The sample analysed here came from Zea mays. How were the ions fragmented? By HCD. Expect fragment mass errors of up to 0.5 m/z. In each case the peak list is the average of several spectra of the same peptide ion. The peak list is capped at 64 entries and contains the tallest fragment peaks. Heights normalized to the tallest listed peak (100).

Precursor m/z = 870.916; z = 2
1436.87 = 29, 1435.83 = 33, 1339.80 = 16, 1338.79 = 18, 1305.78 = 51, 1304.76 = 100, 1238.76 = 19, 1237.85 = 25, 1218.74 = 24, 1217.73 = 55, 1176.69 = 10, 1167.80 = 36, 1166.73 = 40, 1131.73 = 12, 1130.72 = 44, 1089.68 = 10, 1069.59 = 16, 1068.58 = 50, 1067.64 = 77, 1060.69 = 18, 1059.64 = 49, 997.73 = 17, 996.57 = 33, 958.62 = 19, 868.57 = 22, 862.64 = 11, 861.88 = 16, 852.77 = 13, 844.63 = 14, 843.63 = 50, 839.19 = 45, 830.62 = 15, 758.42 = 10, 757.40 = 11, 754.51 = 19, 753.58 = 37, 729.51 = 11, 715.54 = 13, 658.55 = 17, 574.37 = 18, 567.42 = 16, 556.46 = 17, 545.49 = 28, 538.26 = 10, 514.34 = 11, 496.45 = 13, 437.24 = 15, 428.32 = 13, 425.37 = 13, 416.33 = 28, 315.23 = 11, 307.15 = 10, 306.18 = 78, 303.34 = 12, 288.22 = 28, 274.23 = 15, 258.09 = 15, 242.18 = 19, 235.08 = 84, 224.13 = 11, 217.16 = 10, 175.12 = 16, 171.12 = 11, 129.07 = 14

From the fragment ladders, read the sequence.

The 2+ precursor at m/z 870.916 corresponds to a neutral mass of 1739.817 Da.

With water plus a proton (19.018) as the starting point, the y ladder from the C-terminus reads:
y2 303.34: +284.32 = a gap, perhaps F + H, or H + M(+15.99), or K/Q + R
y3 416.33: +112.99 = L/I
y4 545.49: +129.16 = E
y5 658.55: +113.06 = L/I
y6 729.51: +70.96 = A
y7 843.63: +114.12 = N
y8 958.62: +114.99 = D
y9 1059.64: +101.02 = T
y10 1130.72: +71.08 = A
y11 1217.73: +87.01 = S
y12 1304.76: +87.03 = S
y13 1435.83: +131.07 = M
Beyond the last y ion, up to the whole peptide (MH+): 304.99 = a gap (residues unknown)

b ions: N-terminus first, starting mass one proton (1.007):
b 235.08: +234.07 = a gap (residues unknown)
b 306.18: +71.10 = A
b 437.24: +131.06 = M

Combined: (234.07 Da)AMSSATDNALEL(284.32 Da). These steps give only the mass of each gap. L = Leu or Ile.

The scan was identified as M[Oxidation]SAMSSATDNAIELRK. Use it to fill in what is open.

- M[Oxidation]S: calculated 234.067, observed 234.07
- RK: calculated 284.196, observed 284.32
The whole peptide comes to 1739.818 Da, against 1739.817 measured.

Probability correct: 0.99
What each peak is: 1304.76 is y12, 235.08 is b2, 306.18 is b3, 1217.73 is y11, 1305.78 is y12 13C, 843.63 is y7, 1059.64 is y9, 1130.72 is y10, 1435.83 is y13, 1436.87 is y13 13C, 416.33 is y3, 545.49 is y4, 288.22 is b3-H2O, 1218.74 is y11 13C, 958.62 is y8, 1060.69 is y9 13C, 658.55 is y5, 861.88 is prec-H2O 2+, 437.24 is b4, 844.63 is y7 13C, 303.34 is y2, 1131.73 is y10 13C, 729.51 is y6, 217.16 is b2-H2O